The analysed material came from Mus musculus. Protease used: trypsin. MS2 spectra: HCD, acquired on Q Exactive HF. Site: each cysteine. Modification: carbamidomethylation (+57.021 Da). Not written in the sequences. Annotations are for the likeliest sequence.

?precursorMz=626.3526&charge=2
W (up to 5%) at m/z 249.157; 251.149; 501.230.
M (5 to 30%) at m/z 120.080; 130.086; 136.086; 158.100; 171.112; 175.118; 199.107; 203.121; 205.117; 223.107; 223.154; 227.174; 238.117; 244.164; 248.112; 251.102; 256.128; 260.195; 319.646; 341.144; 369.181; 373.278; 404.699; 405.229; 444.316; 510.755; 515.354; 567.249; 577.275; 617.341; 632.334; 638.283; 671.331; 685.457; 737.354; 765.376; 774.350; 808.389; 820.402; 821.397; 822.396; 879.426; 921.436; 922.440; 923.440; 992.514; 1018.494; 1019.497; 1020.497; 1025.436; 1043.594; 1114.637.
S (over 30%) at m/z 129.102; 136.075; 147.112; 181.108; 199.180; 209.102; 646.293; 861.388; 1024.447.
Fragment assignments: y1 +K = 147.112; y2 +L = 260.195; y3 +L = 373.278; y4 +A = 444.316; y5 +A = 515.354; y7 +AV = 685.457; y10 +TQE = 1043.594; y11 +A = 1114.637; b2 +HA = 209.102; b5 +TQE = 567.249; b6 +A = 638.283; b6^2 = 319.646; b7 +V = 737.354; b7^2 = 369.181; b8 +A = 808.389; b8^2 = 404.699; b9 +A = 879.426; b10 +L = 992.514; y1-H2O = 129.102; y1-NH3 = 130.086; a2 = 181.108; parent-H2O^2 = 617.341
Possible sequences:
1. HATQEAVAALLK (99%)
Modifications: none
Elemental formula: C55H94N16O17
Precursor mass error: -6.1 ppm
Explained intensity: 42%
Bond coverage: 9 of 11
Species: Mus musculus
Stretches of unproven order: T3-E5